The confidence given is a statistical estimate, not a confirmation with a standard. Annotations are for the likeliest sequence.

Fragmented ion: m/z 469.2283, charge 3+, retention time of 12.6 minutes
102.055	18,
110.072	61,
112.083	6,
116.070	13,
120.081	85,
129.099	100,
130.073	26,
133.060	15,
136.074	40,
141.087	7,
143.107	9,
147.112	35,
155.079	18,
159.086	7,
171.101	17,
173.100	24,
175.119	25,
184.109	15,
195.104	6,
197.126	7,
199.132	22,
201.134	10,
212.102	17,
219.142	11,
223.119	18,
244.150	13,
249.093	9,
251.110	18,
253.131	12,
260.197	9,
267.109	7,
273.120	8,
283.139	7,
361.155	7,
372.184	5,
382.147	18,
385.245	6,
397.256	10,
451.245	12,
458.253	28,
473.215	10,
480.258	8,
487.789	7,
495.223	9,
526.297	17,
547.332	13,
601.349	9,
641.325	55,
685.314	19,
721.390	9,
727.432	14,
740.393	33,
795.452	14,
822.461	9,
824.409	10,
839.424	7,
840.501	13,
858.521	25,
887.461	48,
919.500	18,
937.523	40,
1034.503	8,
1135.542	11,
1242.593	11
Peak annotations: 147.112 -> y1 +K; 260.197 -> y2 +L; 397.256 -> y3 +H; 199.132 -> y3++; 526.297 -> y4 +E; 641.325 -> y5 +D; 740.393 -> y6 +V; 887.461 -> y7 +F; 1034.503 -> y8 +M(ox); 1135.542 -> y9 +T; 372.184 -> b4; 253.131 -> b3-H2O; 273.120 -> internal GNT; 495.223 -> internal TM(ox)FV; 102.055 -> E immonium; 110.072 -> H immonium; 120.081 -> F immonium
Proposed sequence: VGNTM(ox)FVDEHLK, very high, 99%
Modified residues: oxidation on M5
Chemical formula: C61H96N16O20S
Calculated mass: 1404.6708 Da
Share of listed intensity explained: 37%
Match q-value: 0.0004
Measured neutral mass: 1404.663 Da
Specificity: one end was not made by the enzyme

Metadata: The enzyme used for digestion was trypsin.